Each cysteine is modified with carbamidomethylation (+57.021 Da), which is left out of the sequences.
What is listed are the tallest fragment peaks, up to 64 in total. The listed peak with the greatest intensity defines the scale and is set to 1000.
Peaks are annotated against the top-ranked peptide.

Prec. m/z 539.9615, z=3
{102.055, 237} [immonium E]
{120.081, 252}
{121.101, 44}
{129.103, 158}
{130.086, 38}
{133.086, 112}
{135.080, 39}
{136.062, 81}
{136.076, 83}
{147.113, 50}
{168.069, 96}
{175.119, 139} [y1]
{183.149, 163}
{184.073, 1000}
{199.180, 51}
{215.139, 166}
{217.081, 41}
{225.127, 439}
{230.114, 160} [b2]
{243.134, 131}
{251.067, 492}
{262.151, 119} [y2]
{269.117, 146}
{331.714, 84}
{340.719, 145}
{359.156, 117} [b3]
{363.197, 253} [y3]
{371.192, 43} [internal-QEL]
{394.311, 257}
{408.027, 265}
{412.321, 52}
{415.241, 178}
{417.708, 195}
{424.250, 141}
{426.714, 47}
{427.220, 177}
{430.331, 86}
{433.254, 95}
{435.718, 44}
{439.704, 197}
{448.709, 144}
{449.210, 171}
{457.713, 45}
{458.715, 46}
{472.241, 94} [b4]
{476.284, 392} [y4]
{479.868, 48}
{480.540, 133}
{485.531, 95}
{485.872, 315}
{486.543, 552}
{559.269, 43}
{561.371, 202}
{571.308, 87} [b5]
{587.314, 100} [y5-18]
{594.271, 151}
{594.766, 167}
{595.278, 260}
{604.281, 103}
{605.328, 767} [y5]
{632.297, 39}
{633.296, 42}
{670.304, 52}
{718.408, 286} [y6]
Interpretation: TQELVSELIELTSR
Match confidence: 99%
Modifications: none
Chemical formula: C69H120N18O26
Intensity explained: 26%
Observed mass: 1616.863 Da
Residues whose order the peaks leave open: T1-Q2, S6-L8

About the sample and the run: Organism(s): Chlorella vulgaris. Recorded for this sample: material: whole cells; treatment: spark discharge; extract: pellet; time: directly processed. The sample was digested using trypsin. Data were collected with HCD fragmentation on Q Exactive.